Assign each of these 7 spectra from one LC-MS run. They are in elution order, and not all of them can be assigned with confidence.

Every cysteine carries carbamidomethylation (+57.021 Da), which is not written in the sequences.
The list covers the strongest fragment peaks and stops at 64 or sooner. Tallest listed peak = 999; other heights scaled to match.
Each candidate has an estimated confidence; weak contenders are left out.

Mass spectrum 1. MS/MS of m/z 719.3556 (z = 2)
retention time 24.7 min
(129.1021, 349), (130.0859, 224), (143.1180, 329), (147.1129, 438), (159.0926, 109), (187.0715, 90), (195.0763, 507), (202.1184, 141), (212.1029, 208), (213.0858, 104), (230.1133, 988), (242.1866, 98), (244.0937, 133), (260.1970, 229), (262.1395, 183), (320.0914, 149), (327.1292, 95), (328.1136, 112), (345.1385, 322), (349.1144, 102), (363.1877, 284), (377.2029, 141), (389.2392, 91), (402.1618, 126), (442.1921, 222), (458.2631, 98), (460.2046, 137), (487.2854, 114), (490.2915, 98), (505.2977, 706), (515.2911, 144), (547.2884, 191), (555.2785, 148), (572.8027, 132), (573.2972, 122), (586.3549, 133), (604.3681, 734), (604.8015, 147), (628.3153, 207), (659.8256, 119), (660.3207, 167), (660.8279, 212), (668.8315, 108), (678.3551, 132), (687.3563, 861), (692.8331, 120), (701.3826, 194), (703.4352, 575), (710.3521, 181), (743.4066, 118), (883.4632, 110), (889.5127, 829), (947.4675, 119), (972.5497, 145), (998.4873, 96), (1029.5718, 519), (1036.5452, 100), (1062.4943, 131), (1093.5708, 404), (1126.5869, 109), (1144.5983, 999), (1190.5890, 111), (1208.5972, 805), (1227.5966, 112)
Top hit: TQDGM[+15.9949]WVVK[+14.0157]TDK
Probability correct: 0.85
Alternative assignments: n/a
Mods: oxidation on M5 and methylation on K9 | Molecular formula: C62H100N16O21S | Bonds covered: 11 of 11
Fragment matches: 129.1021 -> y1-H2O, 130.0859 -> y1-NH3, 147.1129 -> y1, 159.0926 -> immonium W, 202.1184 -> a2, 212.1029 -> b2-H2O, 213.0858 -> b2-NH3, 230.1133 -> b2, 242.1866 -> int. VK[+14.0157], 244.0937 -> int. QD, 262.1395 -> y2, 320.0914 -> int. DGM[+15.9949], 327.1292 -> b3-H2O, 328.1136 -> b3-NH3, 345.1385 -> b3, 363.1877 -> y3, 402.1618 -> b4, 458.2631 -> int. VK[+14.0157]TD, 487.2854 -> y4-H2O, 505.2977 -> y4, 515.2911 -> y9-CH4SO^2, 547.2884 -> y9^2, 572.8027 -> y10-CH4SO^2, 586.3549 -> y5-H2O, 604.3681 -> y5, 604.8015 -> y10^2, 659.8256 -> y11-H2O^2, 660.3207 -> y11-NH3^2, 660.8279 -> y11-NH3^2 isotope, 668.8315 -> y11^2, 687.3563 -> prec-CH4SO^2, 703.4352 -> y6, 710.3521 -> prec-H2O^2, 889.5127 -> y7, 972.5497 -> y8-CH4SO, 1029.5718 -> y9-CH4SO, 1036.5452 -> y8, 1093.5708 -> y9, 1144.5983 -> y10-CH4SO, 1190.5890 -> y10-H2O, 1208.5972 -> y10, 1227.5966 -> b11-CH4SO

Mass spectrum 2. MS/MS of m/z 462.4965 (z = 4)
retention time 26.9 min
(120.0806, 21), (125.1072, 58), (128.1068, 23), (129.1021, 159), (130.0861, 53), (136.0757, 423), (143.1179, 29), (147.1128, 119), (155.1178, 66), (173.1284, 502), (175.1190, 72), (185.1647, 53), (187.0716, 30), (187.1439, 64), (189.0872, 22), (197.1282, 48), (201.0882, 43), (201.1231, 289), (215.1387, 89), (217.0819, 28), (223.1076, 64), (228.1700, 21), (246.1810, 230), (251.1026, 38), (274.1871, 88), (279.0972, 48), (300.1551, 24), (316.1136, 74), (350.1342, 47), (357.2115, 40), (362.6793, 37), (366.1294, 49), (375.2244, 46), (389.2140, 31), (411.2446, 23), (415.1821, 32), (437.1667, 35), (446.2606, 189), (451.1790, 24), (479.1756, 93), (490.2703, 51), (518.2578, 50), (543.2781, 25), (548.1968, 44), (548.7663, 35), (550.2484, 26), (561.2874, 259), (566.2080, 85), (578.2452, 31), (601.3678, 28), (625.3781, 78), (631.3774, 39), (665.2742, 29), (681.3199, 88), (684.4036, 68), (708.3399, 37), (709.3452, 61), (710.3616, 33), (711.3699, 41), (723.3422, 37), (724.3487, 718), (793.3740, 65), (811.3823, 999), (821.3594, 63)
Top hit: unassigned

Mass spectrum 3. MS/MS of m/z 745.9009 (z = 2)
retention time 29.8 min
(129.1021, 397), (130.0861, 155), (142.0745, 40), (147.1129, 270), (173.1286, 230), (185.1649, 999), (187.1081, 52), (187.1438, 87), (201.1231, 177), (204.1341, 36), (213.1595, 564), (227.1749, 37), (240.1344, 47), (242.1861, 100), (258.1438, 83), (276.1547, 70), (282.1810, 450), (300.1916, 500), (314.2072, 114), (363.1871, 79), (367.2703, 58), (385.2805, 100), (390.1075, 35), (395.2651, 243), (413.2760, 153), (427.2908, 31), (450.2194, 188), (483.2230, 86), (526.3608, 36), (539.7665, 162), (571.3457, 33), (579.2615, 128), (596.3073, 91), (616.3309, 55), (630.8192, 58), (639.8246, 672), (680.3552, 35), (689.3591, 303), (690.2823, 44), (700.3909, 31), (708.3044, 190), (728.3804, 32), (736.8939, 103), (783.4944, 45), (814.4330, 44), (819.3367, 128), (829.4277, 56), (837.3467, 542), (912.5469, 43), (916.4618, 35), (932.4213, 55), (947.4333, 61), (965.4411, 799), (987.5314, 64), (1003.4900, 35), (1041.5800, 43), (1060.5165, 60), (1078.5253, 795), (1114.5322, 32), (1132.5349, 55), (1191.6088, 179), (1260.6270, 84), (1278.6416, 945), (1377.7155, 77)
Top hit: unidentified

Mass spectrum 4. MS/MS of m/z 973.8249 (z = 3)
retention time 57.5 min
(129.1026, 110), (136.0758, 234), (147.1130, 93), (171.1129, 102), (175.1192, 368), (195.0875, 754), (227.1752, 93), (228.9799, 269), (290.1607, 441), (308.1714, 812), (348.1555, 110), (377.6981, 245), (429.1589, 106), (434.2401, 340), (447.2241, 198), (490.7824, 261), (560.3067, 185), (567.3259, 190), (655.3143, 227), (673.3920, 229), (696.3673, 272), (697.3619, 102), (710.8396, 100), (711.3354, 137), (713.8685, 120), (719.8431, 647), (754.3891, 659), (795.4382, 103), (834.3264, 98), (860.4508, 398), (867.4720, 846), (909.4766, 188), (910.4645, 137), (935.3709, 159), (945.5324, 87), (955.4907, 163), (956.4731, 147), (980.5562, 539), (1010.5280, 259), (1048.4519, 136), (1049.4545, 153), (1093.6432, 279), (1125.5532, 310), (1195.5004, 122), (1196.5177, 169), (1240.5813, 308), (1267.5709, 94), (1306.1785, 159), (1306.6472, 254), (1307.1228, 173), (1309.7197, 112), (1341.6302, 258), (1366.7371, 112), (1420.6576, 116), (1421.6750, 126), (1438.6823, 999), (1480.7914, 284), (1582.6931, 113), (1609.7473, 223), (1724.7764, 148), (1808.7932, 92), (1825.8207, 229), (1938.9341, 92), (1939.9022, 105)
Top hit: HGIPSYVILLTDGNPTDDTNVETYKR selected as M+1
Probability correct: 0.99
Alternative assignments: n/a
Mods: none | Molecular formula: C128H200N34O44 | Bonds covered: 20 of 25
Fragment matches: 136.0758 -> immonium Y, 171.1129 -> int. GI, 175.1192 -> y1, 195.0875 -> b2, 227.1752 -> int. IL, 290.1607 -> b3-H2O, 308.1714 -> b3, 348.1555 -> int. PSY, 377.6981 -> b7^2, 429.1589 -> int. PTDD, 434.2401 -> b8^2, 447.2241 -> int. PSYV, 490.7824 -> b9^2, 560.3067 -> int. PSYVI, 567.3259 -> y4, 655.3143 -> b6, 673.3920 -> int. PSYVIL, 696.3673 -> y5, 710.8396 -> y12-H2O^2, 711.3354 -> y12-NH3^2, 719.8431 -> y12^2, 754.3891 -> b7, 795.4382 -> y6, 867.4720 -> b8, 909.4766 -> y7, 980.5562 -> b9, 1010.5280 -> y8, 1093.6432 -> b10, 1125.5532 -> y9, 1240.5813 -> y10, 1309.7197 -> b12, 1341.6302 -> y11, 1366.7371 -> b13, 1438.6823 -> y12, 1480.7914 -> b14, 1609.7473 -> y14, 1724.7764 -> y15, 1808.7932 -> y16-NH3, 1825.8207 -> y16

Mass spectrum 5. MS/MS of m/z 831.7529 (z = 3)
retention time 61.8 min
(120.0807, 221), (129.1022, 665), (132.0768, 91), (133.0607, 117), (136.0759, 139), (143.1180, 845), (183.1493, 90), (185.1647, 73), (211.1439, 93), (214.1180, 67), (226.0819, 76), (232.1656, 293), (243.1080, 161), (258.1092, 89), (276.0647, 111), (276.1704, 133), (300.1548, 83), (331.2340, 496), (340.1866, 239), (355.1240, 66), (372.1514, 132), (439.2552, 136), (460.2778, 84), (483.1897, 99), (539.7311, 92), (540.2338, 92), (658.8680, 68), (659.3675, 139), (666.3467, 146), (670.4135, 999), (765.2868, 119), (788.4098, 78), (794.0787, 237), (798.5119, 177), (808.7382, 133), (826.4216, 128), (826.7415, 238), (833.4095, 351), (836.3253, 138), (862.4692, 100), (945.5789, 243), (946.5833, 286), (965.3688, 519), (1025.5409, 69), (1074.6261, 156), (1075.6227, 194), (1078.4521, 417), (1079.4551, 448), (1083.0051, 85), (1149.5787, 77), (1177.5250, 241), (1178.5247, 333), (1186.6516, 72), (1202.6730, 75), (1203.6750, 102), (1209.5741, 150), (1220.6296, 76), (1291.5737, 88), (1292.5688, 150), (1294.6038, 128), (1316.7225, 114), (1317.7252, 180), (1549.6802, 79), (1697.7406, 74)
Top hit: DCSEK[+14.0157]MAELVNQEFKPLEVK[+14.0157]A
Probability correct: 0.65
Alternative assignments: DCSE[+14.0157]KMAELVNQEFKPLEVK[+14.0157]A, probability 0.20
Fragment matches, assuming the first: 120.0807 -> immonium F, 232.1656 -> y2, 276.0647 -> b2, 331.2340 -> y3, 340.1866 -> int. PLE, 372.1514 -> int. NQE, 439.2552 -> int. PLEV, 460.2778 -> y4, 483.1897 -> b8^2, 539.7311 -> b9^2, 540.2338 -> b9^2 isotope, 658.8680 -> y11^2, 670.4135 -> y6, 765.2868 -> b6, 798.5119 -> y7, 836.3253 -> b7, 945.5789 -> y8, 946.5833 -> y8 isotope, 965.3688 -> b8, 1074.6261 -> y9, 1075.6227 -> y9 isotope, 1078.4521 -> b9, 1079.4551 -> b9 isotope, 1177.5250 -> b10, 1178.5247 -> b10 isotope, 1202.6730 -> y10, 1203.6750 -> y10 isotope, 1291.5737 -> b11, 1316.7225 -> y11, 1317.7252 -> y11 isotope

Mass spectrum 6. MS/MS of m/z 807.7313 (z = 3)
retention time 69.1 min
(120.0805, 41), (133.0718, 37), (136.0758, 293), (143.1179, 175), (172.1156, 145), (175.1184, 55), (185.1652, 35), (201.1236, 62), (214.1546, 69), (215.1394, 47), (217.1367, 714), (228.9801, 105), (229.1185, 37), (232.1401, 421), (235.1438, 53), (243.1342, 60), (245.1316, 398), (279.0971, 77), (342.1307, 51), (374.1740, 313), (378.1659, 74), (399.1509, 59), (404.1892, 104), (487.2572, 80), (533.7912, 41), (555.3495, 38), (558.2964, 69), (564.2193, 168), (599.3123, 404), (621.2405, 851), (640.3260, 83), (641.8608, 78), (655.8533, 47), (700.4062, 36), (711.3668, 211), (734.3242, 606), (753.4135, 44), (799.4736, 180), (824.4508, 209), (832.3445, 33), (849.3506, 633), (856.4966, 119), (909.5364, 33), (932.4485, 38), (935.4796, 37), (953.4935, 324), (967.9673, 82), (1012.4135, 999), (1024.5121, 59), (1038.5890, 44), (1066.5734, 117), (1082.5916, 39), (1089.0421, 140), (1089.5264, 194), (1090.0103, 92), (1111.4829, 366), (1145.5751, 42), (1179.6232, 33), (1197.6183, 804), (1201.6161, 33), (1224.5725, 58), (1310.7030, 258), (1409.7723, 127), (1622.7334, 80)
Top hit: no peptide assigned

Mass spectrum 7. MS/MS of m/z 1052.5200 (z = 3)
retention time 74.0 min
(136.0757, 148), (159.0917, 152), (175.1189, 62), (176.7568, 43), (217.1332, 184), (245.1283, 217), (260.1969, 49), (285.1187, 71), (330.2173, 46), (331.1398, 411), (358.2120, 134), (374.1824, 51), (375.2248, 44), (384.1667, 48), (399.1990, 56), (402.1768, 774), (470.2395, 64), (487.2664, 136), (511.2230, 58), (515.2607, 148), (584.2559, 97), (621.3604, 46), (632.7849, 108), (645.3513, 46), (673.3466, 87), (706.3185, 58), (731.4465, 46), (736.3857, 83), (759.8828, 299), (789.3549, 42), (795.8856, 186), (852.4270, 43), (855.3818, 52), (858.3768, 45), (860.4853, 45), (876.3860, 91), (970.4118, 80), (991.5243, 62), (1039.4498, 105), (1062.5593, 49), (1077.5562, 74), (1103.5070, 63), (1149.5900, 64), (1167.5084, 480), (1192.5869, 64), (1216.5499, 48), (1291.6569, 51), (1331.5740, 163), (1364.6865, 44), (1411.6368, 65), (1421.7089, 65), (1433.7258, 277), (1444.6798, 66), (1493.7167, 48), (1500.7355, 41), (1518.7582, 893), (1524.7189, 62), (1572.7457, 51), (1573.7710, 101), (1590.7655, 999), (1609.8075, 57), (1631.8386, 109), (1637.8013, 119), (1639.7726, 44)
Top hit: RLMGADETYQ[+0.9840]PFIIPGGGTSAMESVASVLR selected as M+1
Probability correct: 0.70
Alternative assignments: RLMGADETYQPFIIPGGGTSAMESVASVLR selected as M+2, probability 0.20
Fragment matches, assuming the first: 136.0757 -> immonium Y, 175.1189 -> y1, 358.2120 -> int. PFI, 487.2664 -> y9-H2O^2, 731.4465 -> y7, 759.8828 -> y16^2, 860.4853 -> y8, 991.5243 -> y9, 1062.5593 -> y10, 1149.5900 -> y11, 1364.6865 -> y14, 1421.7089 -> y15, 1500.7355 -> y16-H2O, 1518.7582 -> y16, 1631.8386 -> y17

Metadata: Sample conditions: organism: Metallosphaera javensis and Candidatus Micrarchaeota ARM-1; material: whole cells; treatment: co-culture with symbiont ARM-1. For digestion, trypsin was used. MS/MS on Orbitrap Exploris 480, fragmentation by HCD.